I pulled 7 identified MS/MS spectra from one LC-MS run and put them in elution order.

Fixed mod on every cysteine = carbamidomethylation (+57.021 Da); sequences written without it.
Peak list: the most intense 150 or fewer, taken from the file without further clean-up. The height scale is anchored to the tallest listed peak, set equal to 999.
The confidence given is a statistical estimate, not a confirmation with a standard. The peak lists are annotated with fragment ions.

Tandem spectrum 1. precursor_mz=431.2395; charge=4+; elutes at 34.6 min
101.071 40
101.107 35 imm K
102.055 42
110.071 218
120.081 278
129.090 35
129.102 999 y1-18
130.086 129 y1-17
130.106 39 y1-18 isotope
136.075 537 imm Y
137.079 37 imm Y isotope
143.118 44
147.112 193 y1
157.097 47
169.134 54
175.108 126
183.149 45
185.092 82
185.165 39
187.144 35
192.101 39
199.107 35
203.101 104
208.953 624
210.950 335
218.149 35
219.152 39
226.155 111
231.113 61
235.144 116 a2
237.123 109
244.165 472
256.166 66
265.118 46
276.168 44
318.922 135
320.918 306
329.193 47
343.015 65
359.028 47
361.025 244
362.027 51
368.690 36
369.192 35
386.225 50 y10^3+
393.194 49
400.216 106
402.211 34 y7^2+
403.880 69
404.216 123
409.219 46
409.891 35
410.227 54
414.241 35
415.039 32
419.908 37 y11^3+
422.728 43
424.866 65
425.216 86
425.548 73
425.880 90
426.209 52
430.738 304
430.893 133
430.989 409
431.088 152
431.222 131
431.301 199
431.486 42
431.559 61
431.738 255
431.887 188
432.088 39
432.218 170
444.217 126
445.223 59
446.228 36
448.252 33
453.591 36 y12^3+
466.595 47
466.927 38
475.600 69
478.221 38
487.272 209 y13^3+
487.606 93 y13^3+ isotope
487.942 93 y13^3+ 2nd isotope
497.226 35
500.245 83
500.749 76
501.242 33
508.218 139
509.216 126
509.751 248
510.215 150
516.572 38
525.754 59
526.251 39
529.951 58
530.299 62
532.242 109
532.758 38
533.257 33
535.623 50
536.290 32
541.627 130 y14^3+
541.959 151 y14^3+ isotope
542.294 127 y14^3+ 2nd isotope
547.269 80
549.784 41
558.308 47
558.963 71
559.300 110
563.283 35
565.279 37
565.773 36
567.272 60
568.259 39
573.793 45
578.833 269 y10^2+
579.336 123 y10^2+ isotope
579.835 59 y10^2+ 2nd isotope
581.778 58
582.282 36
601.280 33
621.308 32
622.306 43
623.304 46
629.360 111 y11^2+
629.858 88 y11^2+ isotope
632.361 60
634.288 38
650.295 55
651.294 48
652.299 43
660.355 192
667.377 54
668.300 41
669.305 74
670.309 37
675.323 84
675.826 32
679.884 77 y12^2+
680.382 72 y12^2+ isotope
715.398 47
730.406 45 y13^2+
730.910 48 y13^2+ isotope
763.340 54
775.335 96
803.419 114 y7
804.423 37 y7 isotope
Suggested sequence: VYTTTPKKPNSAMRK (99%)
Calculated mass: 1720.9294 Da
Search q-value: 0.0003
Measured neutral mass: 1720.929 Da

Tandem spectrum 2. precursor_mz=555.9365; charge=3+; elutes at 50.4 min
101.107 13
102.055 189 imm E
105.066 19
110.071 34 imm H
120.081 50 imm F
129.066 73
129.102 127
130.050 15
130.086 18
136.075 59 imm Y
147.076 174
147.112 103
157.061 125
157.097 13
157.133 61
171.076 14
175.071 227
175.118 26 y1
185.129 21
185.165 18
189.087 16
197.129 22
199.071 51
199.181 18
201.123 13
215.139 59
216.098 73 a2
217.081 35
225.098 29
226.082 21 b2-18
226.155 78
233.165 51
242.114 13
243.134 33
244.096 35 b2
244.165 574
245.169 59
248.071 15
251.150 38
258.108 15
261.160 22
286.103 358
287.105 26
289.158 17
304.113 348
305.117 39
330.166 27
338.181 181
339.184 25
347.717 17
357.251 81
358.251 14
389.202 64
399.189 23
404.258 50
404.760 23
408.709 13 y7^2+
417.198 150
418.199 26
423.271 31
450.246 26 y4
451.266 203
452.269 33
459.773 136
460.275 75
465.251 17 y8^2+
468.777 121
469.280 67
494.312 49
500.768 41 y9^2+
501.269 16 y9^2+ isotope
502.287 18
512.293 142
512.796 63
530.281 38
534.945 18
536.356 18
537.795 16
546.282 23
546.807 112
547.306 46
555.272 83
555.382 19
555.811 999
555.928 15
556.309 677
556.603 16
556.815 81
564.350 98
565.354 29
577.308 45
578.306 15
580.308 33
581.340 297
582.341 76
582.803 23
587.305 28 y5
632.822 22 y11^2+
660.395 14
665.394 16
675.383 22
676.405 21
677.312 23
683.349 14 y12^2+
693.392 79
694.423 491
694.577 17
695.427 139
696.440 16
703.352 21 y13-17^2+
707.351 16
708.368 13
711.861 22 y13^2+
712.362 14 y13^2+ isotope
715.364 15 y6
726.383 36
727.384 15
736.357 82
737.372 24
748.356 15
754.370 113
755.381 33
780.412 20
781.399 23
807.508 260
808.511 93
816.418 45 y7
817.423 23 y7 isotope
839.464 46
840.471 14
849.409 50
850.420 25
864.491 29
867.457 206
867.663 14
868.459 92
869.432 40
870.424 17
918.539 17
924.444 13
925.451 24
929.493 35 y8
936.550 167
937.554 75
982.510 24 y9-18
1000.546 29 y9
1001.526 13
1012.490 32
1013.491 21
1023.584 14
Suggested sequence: NEGTTYALTQHGFAR (90%)
Calculated mass: 1664.7907 Da
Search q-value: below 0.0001
Measured neutral mass: 1664.788 Da
Probably co-isolated: SSEILSHIPK [z=2] - y1 147.112, b2 175.071, y2 244.165, b3 304.113, y3 357.251, b4 417.198, y4 494.312, b5 530.281, y5 581.340, y6 694.423, b7 754.370, y7 807.508, b8 867.457, y8 936.550, y9 1023.584

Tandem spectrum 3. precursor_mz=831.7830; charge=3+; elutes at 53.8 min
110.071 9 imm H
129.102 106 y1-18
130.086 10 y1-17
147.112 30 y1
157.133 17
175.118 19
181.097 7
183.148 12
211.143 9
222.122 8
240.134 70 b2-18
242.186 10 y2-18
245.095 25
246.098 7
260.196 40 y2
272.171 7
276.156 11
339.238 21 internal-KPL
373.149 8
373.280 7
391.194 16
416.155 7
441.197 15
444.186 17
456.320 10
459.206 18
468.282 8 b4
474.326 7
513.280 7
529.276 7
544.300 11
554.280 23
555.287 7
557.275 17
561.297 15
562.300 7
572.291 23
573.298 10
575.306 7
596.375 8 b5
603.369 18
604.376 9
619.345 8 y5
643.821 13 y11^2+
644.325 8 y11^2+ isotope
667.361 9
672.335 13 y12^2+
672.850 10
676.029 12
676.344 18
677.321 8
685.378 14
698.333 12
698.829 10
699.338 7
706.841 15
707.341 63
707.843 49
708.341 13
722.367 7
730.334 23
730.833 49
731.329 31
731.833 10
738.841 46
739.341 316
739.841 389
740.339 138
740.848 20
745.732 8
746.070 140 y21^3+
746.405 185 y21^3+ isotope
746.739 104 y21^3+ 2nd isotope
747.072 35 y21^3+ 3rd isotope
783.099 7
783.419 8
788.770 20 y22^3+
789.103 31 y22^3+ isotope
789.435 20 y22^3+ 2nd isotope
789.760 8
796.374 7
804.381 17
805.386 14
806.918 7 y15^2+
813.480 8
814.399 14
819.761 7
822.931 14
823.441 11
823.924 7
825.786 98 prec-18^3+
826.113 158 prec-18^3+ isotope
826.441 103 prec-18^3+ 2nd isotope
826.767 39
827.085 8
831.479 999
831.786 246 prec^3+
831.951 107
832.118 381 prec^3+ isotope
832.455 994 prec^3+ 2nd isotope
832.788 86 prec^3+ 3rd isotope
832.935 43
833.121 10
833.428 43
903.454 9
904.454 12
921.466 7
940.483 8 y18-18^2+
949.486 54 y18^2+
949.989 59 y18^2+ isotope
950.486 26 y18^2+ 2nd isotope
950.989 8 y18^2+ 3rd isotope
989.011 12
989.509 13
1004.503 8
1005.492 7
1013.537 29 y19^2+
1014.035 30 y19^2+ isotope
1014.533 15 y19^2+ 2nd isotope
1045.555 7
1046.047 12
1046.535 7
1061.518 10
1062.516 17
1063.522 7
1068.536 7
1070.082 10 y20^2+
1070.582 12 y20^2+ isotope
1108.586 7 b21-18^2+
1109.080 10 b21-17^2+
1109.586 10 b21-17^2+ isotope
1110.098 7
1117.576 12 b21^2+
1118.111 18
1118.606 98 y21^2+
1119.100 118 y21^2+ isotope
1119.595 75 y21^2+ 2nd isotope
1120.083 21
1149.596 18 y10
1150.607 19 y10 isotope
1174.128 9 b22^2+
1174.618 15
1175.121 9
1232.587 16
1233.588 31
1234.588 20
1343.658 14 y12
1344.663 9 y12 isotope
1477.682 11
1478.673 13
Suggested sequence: EKPLKGEVVAVGHGTKDEEMVLK (99%)
Calculated mass: 2492.3309 Da
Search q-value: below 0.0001
Measured neutral mass: 2492.327 Da
Probably co-isolated: ALPM(+15.99)GNGTVQDAVTDR [z=2] - y1 175.118, y3 391.194, y5 561.297, y7 804.381, y8 903.454, y9 1004.503, y10 1061.518, y12 1232.587

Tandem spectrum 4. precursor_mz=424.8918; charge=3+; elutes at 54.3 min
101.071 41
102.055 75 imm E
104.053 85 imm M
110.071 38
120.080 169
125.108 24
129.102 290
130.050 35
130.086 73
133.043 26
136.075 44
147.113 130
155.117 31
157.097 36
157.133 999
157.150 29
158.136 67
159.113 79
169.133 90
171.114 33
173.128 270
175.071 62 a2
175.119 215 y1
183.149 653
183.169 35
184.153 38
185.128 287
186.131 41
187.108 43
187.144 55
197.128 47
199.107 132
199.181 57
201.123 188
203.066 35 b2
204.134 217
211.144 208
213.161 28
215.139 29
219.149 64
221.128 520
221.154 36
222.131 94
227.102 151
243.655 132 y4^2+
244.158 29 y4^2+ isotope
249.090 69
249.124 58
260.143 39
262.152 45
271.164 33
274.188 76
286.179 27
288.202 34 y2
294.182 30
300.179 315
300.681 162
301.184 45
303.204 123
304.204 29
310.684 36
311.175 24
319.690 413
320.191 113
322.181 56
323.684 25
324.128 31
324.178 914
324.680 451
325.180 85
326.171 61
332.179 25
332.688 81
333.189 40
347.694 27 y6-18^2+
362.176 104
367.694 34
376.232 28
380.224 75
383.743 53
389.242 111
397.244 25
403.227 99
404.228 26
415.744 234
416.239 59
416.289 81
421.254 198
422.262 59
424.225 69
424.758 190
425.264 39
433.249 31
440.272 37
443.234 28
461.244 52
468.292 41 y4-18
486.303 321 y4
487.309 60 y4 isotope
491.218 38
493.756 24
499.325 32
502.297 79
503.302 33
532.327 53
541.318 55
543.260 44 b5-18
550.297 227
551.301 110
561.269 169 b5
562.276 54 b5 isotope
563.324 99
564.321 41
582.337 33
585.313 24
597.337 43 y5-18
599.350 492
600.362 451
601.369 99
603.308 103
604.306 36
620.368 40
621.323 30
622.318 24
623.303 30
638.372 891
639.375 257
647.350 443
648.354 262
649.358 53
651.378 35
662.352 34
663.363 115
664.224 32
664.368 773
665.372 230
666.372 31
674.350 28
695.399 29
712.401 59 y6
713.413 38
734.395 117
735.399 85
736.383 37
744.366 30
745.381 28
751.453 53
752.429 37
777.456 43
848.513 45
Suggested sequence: DSMKVPEPTLR (90%)
Calculated mass: 1271.6544 Da
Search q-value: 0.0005
Measured neutral mass: 1271.654 Da
Probably co-isolated: ALTM(+15.99)LVGK [z=2] - y1 147.113, b2 185.128, y2 204.134, y3 303.204, y4 416.289, y5 563.324, y6 664.368, y7 777.456

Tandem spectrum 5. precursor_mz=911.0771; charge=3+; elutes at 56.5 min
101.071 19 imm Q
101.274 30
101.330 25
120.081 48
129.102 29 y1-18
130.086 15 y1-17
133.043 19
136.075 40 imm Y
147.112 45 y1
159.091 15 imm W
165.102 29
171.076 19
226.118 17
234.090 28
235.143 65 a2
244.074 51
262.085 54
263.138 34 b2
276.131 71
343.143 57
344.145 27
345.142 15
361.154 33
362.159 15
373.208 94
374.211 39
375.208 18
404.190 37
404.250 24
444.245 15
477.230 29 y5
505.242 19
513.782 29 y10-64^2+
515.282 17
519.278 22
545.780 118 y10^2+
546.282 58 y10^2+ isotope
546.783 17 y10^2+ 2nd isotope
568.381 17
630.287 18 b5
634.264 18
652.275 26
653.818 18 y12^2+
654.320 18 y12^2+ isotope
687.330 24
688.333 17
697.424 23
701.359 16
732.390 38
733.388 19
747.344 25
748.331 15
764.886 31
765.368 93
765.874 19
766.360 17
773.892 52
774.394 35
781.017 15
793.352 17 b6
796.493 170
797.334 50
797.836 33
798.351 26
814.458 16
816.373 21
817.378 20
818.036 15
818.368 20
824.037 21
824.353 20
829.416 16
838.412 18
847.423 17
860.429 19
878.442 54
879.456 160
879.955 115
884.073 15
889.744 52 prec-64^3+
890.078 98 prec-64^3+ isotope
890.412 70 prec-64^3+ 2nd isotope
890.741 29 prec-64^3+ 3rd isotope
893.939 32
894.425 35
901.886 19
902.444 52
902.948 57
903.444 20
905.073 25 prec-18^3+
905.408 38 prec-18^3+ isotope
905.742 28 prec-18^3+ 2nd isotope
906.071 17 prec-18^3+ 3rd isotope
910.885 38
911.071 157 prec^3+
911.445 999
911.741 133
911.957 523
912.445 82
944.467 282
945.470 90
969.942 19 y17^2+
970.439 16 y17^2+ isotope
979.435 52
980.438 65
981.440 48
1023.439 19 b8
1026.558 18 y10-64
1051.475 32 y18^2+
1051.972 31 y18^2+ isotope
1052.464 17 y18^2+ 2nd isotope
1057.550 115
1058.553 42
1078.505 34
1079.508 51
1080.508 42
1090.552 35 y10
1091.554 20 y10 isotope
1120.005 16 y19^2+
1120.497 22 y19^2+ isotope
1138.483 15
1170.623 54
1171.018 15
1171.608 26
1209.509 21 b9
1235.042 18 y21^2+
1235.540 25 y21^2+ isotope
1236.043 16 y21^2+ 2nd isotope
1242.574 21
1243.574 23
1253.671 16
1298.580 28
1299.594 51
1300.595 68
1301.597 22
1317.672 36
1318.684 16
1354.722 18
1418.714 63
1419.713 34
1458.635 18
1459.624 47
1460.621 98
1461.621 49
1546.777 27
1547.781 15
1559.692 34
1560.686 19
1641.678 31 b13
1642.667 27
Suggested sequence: YVETHYTEWTDTDPM(+15.99)KQIGTGDK (90%)
Calculated mass: 2730.2119 Da
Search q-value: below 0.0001
Measured neutral mass: 2730.209 Da
Probably co-isolated: FQQTM(+15.99)ILPDNVDKEK [z=2] - b3 404.190, y3 404.250, b4 505.242, y4 519.278, b5 652.275, y6 732.390, b7 878.442, y8 944.467, y9 1057.550, y11 1317.672, y12 1418.714, y13 1546.777

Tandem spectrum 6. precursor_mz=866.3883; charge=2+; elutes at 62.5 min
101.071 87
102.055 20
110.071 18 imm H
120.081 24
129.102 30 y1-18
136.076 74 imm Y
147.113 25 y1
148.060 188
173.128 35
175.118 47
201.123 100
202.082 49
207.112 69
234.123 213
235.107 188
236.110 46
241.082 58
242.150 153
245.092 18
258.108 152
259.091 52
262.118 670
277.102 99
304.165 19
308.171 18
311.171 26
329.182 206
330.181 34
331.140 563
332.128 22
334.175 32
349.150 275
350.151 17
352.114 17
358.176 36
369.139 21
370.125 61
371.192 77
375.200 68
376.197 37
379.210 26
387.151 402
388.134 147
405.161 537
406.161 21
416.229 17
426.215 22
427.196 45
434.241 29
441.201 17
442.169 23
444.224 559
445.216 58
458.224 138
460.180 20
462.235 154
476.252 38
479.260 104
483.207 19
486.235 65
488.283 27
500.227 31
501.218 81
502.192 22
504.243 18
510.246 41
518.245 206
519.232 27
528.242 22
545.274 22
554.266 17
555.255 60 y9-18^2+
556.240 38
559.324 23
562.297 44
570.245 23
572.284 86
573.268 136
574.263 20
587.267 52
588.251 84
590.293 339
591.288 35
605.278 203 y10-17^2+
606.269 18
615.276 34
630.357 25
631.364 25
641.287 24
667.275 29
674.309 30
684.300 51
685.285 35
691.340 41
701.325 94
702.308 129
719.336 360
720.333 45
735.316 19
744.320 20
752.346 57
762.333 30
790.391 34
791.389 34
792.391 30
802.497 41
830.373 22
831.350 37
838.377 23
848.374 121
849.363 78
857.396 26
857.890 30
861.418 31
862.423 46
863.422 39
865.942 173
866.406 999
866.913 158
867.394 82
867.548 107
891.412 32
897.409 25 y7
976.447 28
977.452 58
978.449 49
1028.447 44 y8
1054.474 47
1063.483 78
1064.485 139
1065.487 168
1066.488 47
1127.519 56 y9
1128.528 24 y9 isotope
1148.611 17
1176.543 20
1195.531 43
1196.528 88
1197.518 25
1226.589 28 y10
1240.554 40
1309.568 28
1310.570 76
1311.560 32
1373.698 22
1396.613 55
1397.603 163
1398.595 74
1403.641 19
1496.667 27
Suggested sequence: TSADMVVMAYHDTYK (90%)
Calculated mass: 1730.7644 Da
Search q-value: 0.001
Measured neutral mass: 1730.762 Da
Probably co-isolated: YAVSNMSDACAAIAER [z=2] - y1 175.118, b2 235.107, b3 334.175, y3 375.200, y4 488.283, y6 630.357, y7 790.391, y9 976.447, y10 1063.483

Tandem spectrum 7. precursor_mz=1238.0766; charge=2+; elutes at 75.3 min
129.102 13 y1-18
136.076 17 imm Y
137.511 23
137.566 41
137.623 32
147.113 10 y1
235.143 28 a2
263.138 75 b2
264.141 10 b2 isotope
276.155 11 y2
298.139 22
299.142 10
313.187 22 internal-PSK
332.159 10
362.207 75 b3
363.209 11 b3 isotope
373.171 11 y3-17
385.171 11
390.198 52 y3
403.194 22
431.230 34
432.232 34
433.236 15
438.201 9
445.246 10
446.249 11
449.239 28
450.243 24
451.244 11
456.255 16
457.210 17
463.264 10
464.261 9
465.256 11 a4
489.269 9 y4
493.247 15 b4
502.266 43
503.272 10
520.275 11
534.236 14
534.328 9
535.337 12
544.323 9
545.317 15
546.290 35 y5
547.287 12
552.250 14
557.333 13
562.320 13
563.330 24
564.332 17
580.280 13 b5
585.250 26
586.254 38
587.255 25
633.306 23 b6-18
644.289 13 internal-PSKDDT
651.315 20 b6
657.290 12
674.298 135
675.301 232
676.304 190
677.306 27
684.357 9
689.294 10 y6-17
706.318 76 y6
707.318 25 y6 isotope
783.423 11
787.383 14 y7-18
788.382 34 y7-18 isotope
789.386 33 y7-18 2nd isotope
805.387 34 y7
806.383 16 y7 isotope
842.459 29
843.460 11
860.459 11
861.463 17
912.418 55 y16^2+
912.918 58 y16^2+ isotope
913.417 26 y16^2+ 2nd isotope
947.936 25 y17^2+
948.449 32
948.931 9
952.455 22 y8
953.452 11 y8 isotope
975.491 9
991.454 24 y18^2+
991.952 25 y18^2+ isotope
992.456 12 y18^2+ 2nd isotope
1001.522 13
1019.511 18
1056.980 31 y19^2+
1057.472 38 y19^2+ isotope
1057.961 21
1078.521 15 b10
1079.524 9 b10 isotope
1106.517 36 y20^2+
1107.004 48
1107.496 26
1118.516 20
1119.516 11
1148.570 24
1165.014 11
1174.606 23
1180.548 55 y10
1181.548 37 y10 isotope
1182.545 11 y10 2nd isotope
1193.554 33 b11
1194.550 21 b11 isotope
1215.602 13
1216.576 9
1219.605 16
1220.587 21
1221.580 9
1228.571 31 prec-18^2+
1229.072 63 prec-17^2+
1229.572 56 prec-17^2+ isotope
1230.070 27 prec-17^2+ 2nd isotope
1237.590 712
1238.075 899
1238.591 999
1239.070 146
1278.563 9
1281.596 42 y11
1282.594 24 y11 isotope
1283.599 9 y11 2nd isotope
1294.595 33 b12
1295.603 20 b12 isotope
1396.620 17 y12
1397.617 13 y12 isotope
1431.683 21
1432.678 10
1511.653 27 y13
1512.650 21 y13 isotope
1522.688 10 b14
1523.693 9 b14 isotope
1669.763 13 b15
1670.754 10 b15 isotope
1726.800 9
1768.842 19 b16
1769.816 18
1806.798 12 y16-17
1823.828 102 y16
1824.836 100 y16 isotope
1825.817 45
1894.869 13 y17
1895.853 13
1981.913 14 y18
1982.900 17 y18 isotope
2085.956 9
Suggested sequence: YVVMSAPSKDDTPMFVCGVNEK as its M+1 isotope (90%)
Calculated mass: 2473.1328 Da
Measured neutral mass: 2474.139 Da (M+1 peak)

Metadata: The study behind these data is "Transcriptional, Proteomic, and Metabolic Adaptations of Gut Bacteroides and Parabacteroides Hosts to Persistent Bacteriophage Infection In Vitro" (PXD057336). The proteins were cleaved with trypsin. The instrument was Orbitrap Exploris 480, and the fragmentation method was HCD.